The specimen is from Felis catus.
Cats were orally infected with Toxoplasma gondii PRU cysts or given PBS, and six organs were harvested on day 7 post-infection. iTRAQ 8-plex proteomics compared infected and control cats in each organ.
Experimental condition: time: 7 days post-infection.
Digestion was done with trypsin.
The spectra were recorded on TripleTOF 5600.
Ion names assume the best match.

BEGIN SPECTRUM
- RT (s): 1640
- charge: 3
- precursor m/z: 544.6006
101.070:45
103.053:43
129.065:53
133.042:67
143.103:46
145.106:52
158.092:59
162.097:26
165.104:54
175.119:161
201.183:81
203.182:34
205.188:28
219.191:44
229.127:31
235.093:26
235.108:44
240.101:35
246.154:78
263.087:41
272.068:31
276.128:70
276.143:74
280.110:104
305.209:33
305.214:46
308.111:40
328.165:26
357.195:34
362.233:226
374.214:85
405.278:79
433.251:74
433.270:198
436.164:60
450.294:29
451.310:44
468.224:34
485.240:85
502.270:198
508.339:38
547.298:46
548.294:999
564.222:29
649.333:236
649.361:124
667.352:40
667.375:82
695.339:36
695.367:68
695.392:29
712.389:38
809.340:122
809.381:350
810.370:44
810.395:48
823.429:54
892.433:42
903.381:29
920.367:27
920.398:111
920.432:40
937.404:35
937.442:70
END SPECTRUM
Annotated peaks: b(3) at 548.294, y(6) at 809.381, y(5) at 649.333, b(1) at 362.233, y(4) at 502.270, b(2) at 433.270, y(1) at 175.119, y(7)-NH3 at 920.398, y(3) at 374.214, y(4)-NH3 at 485.240, a(2) at 405.278, y(2) at 246.154, y(7) at 937.442, b(4) at 695.367, C(cam) immonium at 133.042, FQC[Carbamidomethyl] internal at 436.164, y(1)-NH3 at 158.092, b(5) at 823.429, cleaved tag at 305.214, Q immonium at 101.070, y(3)-NH3 at 357.195, y(2)-NH3 at 229.127, QC[Carbamidomethyl]FQ internal at 564.222
Proposed sequence: [iTRAQ8plex]-GADFQC[Carbamidomethyl]FQQAR
Confidence in the match: 0.99
Modified residues: an iTRAQ 8-plex tag on the N-terminus and carbamidomethylation on C6 | Elemental formula: C63[13C]7H106N21[15N]O21S | Matched intensity: 63% | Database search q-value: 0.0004 | Organism: Felis catus